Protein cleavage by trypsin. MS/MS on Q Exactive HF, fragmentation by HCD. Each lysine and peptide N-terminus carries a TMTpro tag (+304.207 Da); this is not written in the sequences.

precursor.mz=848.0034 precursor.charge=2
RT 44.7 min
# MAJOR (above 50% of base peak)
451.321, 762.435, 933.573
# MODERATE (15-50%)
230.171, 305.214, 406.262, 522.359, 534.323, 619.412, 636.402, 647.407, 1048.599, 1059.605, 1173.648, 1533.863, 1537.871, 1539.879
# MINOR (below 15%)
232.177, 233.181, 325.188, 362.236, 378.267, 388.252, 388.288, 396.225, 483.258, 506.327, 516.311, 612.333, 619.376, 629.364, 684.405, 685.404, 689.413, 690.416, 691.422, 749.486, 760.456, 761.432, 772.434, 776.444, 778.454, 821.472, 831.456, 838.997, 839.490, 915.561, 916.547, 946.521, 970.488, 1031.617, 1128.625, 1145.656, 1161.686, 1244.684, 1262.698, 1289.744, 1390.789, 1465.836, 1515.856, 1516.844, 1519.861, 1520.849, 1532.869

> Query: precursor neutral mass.
(m/z − 1.00728) × 2 = 1693.992 Da.

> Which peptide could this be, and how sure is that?
TQIDSPLNAK [99%]

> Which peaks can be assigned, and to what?
y1 +K 451.321
y2 +A 522.359
y3 +N 636.402
y4 +L 749.486
y6 +SP 933.573
y7 +D 1048.599
y8 +I 1161.686
y9 +Q 1289.744
b1 +T 406.262
b2 +Q 534.323
b3 +I 647.407
b4 +D 762.435
b6 +SP 946.521
b7 +L 1059.605
b8 +N 1173.648
b9 +A 1244.684
y3-NH3 619.376
y6-H2O 915.561
y6-NH3 916.547
b2-H2O 516.311
b5-H2O 831.456
a1 378.267
a2 506.327
a3 619.412
a8 1145.656
precursor-H2O 2+ 838.997
precursor-NH3 2+ 839.490
int(PLN) 325.188
int(PLNA) 396.225
whole tag 305.214

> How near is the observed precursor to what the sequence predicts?
Theoretical m/z = 848.0003, thus error = +3.7 ppm.

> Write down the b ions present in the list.
b1, b2, b3, b4, b6, b7, b8 and b9.